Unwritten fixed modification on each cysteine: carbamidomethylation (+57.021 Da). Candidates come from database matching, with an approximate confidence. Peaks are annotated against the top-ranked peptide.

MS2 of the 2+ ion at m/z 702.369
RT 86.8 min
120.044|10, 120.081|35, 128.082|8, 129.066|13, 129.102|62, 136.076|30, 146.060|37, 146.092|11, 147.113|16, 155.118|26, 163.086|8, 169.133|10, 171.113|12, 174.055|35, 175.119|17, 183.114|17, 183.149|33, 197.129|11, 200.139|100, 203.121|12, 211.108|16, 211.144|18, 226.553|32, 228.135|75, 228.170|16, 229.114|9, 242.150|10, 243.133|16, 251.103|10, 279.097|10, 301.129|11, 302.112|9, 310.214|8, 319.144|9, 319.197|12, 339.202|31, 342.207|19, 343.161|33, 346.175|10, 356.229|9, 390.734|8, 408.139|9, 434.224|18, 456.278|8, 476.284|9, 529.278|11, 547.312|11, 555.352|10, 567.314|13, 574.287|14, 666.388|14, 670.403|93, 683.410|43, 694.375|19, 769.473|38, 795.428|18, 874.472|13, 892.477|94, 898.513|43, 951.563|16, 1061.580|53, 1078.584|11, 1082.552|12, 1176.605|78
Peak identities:
mz,ion
200.139,a2
670.403,y5
1176.605,y9
228.135,b2
1061.580,y8
898.513,y7
769.473,y6
343.161,b3
136.076,Y immonium
175.119,y1
211.108,b2-NH3
408.139,DYE internal
310.214,PVI internal
What it could be:
1. NLDYEVPVIWR (near certain, 99%)
Modified residues: none; Elemental formula: C66H98N16O18; Theoretical neutral mass: 1402.7245 Da; Share of listed intensity explained: 39%; Cleavages seen: 6 of 10; Observed mass: 1402.723 Da; Residues the ladder does not order: N1-L2, P7-W10

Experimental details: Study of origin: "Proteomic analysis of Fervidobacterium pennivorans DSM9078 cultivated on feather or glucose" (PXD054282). In terms of species, the sample is from Fervidobacterium pennivorans DSM 9078. Enzyme used for proteolysis: trypsin. Instrument for these spectra: Orbitrap Exploris 480.